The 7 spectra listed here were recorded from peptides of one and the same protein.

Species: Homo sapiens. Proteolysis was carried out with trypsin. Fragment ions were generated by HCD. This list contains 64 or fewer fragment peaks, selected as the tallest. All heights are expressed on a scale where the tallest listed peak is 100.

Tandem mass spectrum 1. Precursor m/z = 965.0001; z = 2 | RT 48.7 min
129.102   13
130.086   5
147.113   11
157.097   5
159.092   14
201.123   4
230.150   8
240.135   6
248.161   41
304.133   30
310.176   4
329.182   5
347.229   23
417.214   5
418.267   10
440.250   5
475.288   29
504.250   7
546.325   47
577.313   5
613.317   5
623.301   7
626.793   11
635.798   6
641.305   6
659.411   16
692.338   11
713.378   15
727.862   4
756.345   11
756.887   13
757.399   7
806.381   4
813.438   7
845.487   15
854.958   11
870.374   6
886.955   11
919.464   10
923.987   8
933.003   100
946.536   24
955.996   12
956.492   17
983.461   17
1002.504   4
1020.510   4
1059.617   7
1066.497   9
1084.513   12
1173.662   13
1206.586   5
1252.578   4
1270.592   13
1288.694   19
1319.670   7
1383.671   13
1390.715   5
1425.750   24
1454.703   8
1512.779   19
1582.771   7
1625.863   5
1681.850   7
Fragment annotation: {"a2": 129.102, "y1-NH3": 130.086, "y1": 147.113, "b2": 157.097, "imm W": 159.092, "int(LS)": 201.123, "y2-H2O": 230.150, "b3-CH4SO": 240.135, "y2": 248.161, "b3": 304.133, "int(NIT)": 329.182, "y3": 347.229, "b4": 417.214, "y4": 418.267, "b5-CH4SO": 440.250, "y5": 475.288, "b5": 504.250, "y6": 546.325, "b6-CH4SO": 577.313, "a6": 613.317, "b6-H2O": 623.301, "b11-H2O²⁺": 626.793, "b11²⁺": 635.798, "b6": 641.305, "y7": 659.411, "b12²⁺": 692.338, "y13²⁺": 713.378, "b13²⁺": 727.862, "y14²⁺": 756.887, "b8-CH4SO": 806.381, "y15²⁺": 813.438, "y8": 845.487, "y16-CH4SO²⁺": 854.958, "b8": 870.374, "y16²⁺": 886.955, "b9-CH4SO": 919.464, "precursor-CH4SO²⁺": 933.003, "y9": 946.536, "precursor-H2O²⁺": 955.996, "precursor-NH3²⁺": 956.492, "b9": 983.461, "b10-CH4SO": 1020.510, "y10": 1059.617, "b10-H2O": 1066.497, "b10": 1084.513, "y11": 1173.662, "b11-CH4SO": 1206.586, "b11-H2O": 1252.578, "b11": 1270.592, "y12": 1288.694, "b12-CH4SO": 1319.670, "b12": 1383.671, "b13-CH4SO": 1390.715, "y13": 1425.750, "b13": 1454.703, "y14": 1512.779, "b15": 1582.771, "y15": 1625.863, "b16": 1681.850}
Ranking:
#1 GVM(ox)LSHDNITWIAGAVTK (confident)

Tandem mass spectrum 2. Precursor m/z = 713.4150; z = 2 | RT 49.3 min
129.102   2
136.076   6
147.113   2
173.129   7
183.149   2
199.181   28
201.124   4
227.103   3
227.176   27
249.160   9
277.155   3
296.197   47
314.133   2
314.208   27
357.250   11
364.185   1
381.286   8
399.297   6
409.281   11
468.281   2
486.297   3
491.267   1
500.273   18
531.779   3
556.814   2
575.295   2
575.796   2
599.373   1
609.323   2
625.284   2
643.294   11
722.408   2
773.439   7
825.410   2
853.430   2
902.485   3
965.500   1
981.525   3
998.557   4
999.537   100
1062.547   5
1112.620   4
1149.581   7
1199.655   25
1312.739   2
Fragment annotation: {"y1-H2O": 129.102, "y1": 147.113, "int(LS-CO)": 173.129, "a2": 199.181, "int(LS)": 201.124, "int(PQ(deam))": 227.103, "b2": 227.176, "b3-H2O": 296.197, "int(PQ(deam)S)": 314.133, "b3": 314.208, "y3": 357.250, "b4-H2O": 409.281, "y4-H2O": 468.281, "y4": 486.297, "y9-H2O²⁺": 491.267, "y9²⁺": 500.273, "y10²⁺": 556.814, "y5": 599.373, "int(PQ(deam)SSLE)": 643.294, "b7-H2O": 722.408, "y7": 773.439, "y8": 902.485, "y9-H2O": 981.525, "y9": 999.537, "y10": 1112.620, "y11": 1199.655, "y12": 1312.739}
Ranking:
#1 ILSIPQ(deam)SSLEPLK (confident)

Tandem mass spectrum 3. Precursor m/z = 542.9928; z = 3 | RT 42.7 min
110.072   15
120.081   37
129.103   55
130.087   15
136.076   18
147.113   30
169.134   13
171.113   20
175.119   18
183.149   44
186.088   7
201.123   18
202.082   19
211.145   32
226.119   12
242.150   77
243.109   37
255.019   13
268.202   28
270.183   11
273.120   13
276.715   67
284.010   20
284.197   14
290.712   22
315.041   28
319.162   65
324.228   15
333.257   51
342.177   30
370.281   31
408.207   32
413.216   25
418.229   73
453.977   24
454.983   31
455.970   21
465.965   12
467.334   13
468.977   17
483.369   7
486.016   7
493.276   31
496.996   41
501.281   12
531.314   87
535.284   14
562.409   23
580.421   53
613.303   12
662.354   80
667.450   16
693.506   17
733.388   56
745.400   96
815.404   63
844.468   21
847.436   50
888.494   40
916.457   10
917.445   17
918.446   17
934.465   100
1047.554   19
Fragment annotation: {"b2²⁺": 129.103, "y1-NH3": 130.087, "y1": 147.113, "int(IP-CO)": 183.149, "int(NA)": 186.088, "int(IS)": 201.123, "int(SN)": 202.082, "int(IP)": 211.145, "int(LVG)": 270.183, "int(SNA)": 273.120, "b5²⁺": 290.712, "y3": 319.162, "int(IPI)": 324.228, "b3": 370.281, "y4": 418.229, "b4": 467.334, "y5": 531.314, "b5-H2O": 562.409, "b5": 580.421, "y6": 662.354, "b6": 693.506, "y7": 733.388, "y8": 847.436, "y9-H2O": 916.457, "y9-NH3": 917.445, "y9-NH3 isotope": 918.446, "y9": 934.465, "y10": 1047.554}
Ranking:
#1 KKIPIISNAMLVGDK (confident)

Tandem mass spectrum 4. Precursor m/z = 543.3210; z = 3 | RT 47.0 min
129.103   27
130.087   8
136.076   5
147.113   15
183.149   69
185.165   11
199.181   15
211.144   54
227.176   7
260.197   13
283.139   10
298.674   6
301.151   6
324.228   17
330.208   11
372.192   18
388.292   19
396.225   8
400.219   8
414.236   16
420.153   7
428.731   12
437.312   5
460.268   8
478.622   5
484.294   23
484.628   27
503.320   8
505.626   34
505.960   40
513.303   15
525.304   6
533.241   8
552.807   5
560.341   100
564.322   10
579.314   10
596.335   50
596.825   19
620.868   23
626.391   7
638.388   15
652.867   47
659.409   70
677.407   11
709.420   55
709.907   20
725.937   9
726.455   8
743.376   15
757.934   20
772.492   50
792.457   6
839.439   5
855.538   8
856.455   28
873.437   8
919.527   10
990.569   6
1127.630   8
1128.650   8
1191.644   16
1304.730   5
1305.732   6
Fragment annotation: {"y1-H2O": 129.103, "y1-NH3": 130.087, "y1": 147.113, "a2": 183.149, "int(II-CO)": 199.181, "b2": 211.144, "int(II)": 227.176, "y2": 260.197, "int(GDK)": 301.151, "b3": 324.228, "y6²⁺": 330.208, "y3": 388.292, "int(VGDK)": 400.219, "int(GDKL)": 414.236, "int(SNAM(ox))": 420.153, "b4": 437.312, "y8²⁺": 460.268, "y4": 503.320, "y14³⁺": 505.626, "y14³⁺ isotope": 505.960, "int(PIISN)": 525.304, "y10²⁺": 552.807, "y5": 560.341, "y12-CH4SO²⁺": 620.868, "b6": 638.388, "y12²⁺": 652.867, "y6": 659.409, "b7": 709.420, "y14-CH4SO²⁺": 725.937, "y14²⁺": 757.934, "y7": 772.492, "b8-CH4SO": 792.457, "b8-NH3": 839.439, "b8": 856.455, "y8": 919.527, "y9": 990.569, "y11": 1191.644, "y12": 1304.730, "y12 isotope": 1305.732}
Ranking:
#1 IPIISNAM(ox)LVGDKLK (confident)

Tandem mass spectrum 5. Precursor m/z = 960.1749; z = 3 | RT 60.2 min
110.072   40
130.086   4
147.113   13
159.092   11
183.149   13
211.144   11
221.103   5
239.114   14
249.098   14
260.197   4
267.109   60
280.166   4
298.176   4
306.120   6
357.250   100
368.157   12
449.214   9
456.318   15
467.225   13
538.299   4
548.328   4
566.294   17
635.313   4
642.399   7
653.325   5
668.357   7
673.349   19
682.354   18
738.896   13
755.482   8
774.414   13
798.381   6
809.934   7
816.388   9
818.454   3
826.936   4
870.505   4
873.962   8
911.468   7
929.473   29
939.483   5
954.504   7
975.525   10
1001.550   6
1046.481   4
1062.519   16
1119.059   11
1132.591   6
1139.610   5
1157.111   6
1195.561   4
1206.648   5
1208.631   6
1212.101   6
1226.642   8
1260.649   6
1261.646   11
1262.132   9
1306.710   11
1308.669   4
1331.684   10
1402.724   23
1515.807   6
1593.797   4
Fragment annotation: {"imm H": 110.072, "y1-NH3": 130.086, "y1": 147.113, "imm W": 159.092, "int(LP-CO)": 183.149, "int(LP)": 211.144, "a2": 239.114, "b2-H2O": 249.098, "y2": 260.197, "b2": 267.109, "int(PLS-H2O)": 280.166, "int(PLS)": 298.176, "y3": 357.250, "b3": 368.157, "b4-H2O": 449.214, "y4": 456.318, "b4": 467.225, "a5": 538.299, "b5": 566.294, "b6-H2O": 635.313, "y5": 642.399, "b6": 653.325, "b12-H2O²⁺": 673.349, "b12²⁺": 682.354, "b13²⁺": 738.896, "y6": 755.482, "b14²⁺": 774.414, "b7-H2O": 798.381, "b15²⁺": 809.934, "b7": 816.388, "y14²⁺": 826.936, "y7": 870.505, "b16²⁺": 873.962, "b8-H2O": 911.468, "b8": 929.473, "b17²⁺": 939.483, "precursor-NH3³⁺": 954.504, "y17²⁺": 975.525, "y8": 1001.550, "b19²⁺": 1062.519, "b20²⁺": 1119.059, "y9": 1132.591, "b10": 1139.610, "y20²⁺": 1157.111, "y21²⁺": 1206.648, "b11-H2O": 1208.631, "b21²⁺": 1212.101, "b11": 1226.642, "y10": 1260.649, "y23²⁺": 1306.710, "y11": 1331.684, "y12": 1402.724, "y13": 1515.807}
Ranking:
#1 HETVVSYLPLSHIAAQMMDIWVPIK (confident)

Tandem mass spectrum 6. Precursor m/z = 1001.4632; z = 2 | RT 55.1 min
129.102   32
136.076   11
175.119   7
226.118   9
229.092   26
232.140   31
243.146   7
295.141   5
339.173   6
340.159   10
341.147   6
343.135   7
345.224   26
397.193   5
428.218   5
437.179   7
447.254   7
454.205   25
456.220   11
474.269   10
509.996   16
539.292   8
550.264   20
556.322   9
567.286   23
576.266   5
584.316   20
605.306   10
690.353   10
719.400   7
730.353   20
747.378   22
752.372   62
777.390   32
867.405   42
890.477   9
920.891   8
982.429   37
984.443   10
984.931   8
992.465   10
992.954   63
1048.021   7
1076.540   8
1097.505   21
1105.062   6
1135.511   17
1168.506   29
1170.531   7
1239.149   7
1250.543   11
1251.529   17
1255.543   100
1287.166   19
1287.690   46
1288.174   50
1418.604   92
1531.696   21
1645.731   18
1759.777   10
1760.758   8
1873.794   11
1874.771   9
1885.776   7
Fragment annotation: {"imm Y": 136.076, "y1": 175.119, "b2-NH3": 226.118, "int(NN)": 229.092, "y2": 232.140, "b2": 243.146, "b3-H2O": 339.173, "b3-NH3": 340.159, "int(NNN)": 343.135, "y3": 345.224, "int(YSW)": 437.179, "b4-NH3": 454.205, "int(NNNL)": 456.220, "y4": 474.269, "int(LYSW)": 550.264, "a5": 556.322, "b5-NH3": 567.286, "b5": 584.316, "y5": 605.306, "b6-NH3": 730.353, "b6": 747.378, "y6": 752.372, "y7": 867.405, "y8": 982.429, "precursor-H2O²⁺": 992.465, "precursor-NH3²⁺": 992.954, "b9": 1135.511, "y9": 1168.506, "b10": 1250.543, "y10": 1255.543, "y11": 1418.604, "y12": 1531.696, "y13": 1645.731, "y14": 1759.777}
Ranking:
#1 KNNNLYSWDDFMELGR (confident)

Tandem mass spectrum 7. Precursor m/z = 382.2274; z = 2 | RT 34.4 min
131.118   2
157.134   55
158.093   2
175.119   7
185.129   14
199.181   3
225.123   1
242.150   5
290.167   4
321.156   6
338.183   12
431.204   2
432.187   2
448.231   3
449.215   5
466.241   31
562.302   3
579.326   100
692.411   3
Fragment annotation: {"a2": 157.134, "y1-NH3": 158.093, "y1": 175.119, "b2": 185.129, "int(IQ)": 242.150, "y4²⁺": 290.167, "y2-NH3": 321.156, "y2": 338.183, "y3-H2O": 448.231, "y3-NH3": 449.215, "y3": 466.241, "y4-NH3": 562.302, "y4": 579.326, "y5": 692.411}
Ranking:
#1 AIIQYR (confident)

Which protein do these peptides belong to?
Long-chain-fatty-acid--CoA ligase ACSBG2 (ACSBG2, Q5FVE4).

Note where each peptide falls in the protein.
ILSIPQSSLEPLK (167-179), AIIQYR (180-185), KNNNLYSWDDFMELGR (190-205), GVMLSHDNITWIAGAVTK (239-256), HETVVSYLPLSHIAAQMMDIWVPIK (264-288), KKIPIISNAMLVGDK (535-549), IPIISNAMLVGDKLK (537-551).

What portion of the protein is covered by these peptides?
Coverage: 95 of 666 residues, 14%.